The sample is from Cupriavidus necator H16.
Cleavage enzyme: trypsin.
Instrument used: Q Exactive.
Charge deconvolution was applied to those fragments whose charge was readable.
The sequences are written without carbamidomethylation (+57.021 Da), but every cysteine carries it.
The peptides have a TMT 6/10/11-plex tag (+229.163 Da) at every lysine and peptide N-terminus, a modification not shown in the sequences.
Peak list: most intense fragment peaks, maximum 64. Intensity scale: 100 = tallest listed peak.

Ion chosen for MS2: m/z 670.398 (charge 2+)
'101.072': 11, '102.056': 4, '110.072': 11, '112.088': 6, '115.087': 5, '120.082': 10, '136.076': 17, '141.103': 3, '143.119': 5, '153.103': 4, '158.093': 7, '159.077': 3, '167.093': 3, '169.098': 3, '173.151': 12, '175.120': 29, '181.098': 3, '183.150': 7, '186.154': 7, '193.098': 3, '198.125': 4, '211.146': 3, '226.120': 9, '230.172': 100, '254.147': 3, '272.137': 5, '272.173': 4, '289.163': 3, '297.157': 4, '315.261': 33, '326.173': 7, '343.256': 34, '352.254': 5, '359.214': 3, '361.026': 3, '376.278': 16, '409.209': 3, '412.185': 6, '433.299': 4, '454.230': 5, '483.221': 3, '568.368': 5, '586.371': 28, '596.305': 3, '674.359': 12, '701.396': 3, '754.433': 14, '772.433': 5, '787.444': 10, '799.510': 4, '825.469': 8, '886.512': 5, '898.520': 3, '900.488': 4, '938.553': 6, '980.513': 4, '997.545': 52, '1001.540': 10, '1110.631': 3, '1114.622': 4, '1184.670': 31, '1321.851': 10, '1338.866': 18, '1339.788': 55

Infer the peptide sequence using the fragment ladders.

From precursor m/z 670.398 and charge 2+, the neutral mass comes to 1338.781 Da.

The y-ion series, read from the C-terminus, with a start of 19.018 (water plus a proton):
y1 175.120: +156.102 = R
y2 289.163: +114.043 = N
y? 586.371: +297.208 = a gap, not read here
y? 701.396: +115.025 = D
y? 772.433: +71.037 = A
y? 900.488: +128.055 = Q
y? 997.545: +97.057 = P
Going from the last y ion to the whole peptide (MH+): 342.24 = L/I with the terminal +229.16

b ions, from the N-terminus, starting at a proton (1.007):
b1 343.256: +342.249 = L/I with the terminal +229.16
b3 568.368: +225.112 = a gap that fits P + Q (order open)
b? 754.433: +186.065 = a gap that fits W, or A + D, or E + G (order open)
b? 825.469: +71.036 = A
b? 938.553: +113.084 = L/I
Delta mass, final b ion to full peptide (MH+ minus water): 383.23 = a gap, not read here

Between the cleavages of b 938.553 and y 289.163, by the precursor mass: 113.08 = L/I

Peptide: LPQADALINR | calculated mass: 1338.782 Da. The steps do not tell L from I, so the letters chosen there are not shown by the ladders.

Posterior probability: 99%
Assignments: 101.07 = immonium Q, 112.09 = immonium R-NH3, 158.09 = y1-NH3, 175.12 = y1, 230.17 = whole tag, 272.14 = y2-NH3, 289.16 = y2, 297.16 = int. PQA, 315.26 = a1, 343.26 = b1, 412.19 = int. PQAD, 483.22 = int. PQADA, 568.37 = b3, 586.37 = y5, 596.31 = int. PQADAL, 701.40 = y6, 754.43 = b5, 772.43 = y7, 825.47 = b6, 900.49 = y8, 938.55 = b7, 980.51 = y9-NH3, 997.55 = y9, 1339.79 = p